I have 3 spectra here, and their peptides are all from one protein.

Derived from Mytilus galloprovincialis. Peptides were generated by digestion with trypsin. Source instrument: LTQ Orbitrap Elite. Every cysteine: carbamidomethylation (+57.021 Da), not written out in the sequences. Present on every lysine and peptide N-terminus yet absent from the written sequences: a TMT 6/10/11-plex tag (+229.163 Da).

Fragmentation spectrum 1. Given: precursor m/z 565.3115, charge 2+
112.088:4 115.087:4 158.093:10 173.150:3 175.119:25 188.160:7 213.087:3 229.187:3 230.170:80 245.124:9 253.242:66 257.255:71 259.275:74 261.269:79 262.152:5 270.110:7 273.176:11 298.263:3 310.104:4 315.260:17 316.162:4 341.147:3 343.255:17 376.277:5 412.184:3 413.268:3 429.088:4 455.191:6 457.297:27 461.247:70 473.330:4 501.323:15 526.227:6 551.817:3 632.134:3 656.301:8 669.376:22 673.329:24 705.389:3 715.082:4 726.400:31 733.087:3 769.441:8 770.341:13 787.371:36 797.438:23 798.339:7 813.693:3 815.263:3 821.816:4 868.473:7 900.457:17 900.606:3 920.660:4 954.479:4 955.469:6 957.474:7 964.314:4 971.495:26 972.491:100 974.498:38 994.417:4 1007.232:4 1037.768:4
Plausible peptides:
  INPDGAASR - confident
Fragment ions:
ion	m/z
imm. R-17	112.088
y1-17	158.093
y1	175.119
tag ion	230.170
y2-17	245.124
y2	262.152
int PDG	270.110
a1	315.260
y3-17	316.162
int PDGA	341.147
b1	343.255
int PDGAA	412.184
b2	457.297
y5	461.247
y7-17	656.301
b4	669.376
y7	673.329
b5	726.400
a6	769.441
y8-17	770.341
y8	787.371
b6	797.438
b7	868.473

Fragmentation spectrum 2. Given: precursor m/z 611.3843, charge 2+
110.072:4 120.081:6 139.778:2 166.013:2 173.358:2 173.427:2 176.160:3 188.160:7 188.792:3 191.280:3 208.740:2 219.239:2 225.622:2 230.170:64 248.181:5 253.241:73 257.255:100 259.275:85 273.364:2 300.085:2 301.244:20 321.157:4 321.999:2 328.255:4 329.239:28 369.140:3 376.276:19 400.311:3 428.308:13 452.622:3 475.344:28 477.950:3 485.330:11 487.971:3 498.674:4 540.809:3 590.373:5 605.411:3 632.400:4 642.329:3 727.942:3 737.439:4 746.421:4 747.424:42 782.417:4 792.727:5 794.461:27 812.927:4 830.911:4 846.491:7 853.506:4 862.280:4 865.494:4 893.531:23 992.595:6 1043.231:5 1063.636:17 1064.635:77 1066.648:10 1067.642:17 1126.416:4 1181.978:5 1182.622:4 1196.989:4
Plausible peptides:
  VVGFDVK - confident
Fragment ions:
ion	m/z
imm. F	120.081
tag ion	230.170
a1	301.244
b1	329.239
y1	376.276
a2	400.311
b2	428.308
y2	475.344
b3	485.330
y3	590.373
b4	632.400
y4	737.439
b5	747.424
y5	794.461
b6	846.491
y6	893.531

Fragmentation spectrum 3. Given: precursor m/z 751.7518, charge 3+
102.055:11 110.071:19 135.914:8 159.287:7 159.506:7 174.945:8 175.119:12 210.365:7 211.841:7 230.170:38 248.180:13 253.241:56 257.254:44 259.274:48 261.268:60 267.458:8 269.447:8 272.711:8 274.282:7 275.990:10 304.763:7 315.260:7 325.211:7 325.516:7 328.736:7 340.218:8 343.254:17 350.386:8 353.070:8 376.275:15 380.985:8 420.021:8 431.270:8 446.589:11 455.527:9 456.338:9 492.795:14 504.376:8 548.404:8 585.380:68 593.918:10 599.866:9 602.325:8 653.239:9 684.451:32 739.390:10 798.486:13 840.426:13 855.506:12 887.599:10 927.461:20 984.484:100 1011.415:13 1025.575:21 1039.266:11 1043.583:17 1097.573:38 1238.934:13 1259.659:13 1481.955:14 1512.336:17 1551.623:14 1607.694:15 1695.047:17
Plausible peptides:
  ILEVNGTSLIGSTHQEAVR - confident
Fragment ions:
ion	m/z
imm. E	102.055
imm. H	110.071
y1	175.119
tag ion	230.170
a1	315.260
b1	343.254
b2	456.338
b3	585.380
y5	602.325
b4	684.451
y6	739.390
b5	798.486
y7	840.426
b6	855.506
y8	927.461
y9	984.484
b8-18	1025.575
b8	1043.583
y10	1097.573

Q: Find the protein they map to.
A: Protein scribble (MGAL_10B085492, A0A8B6F0T3).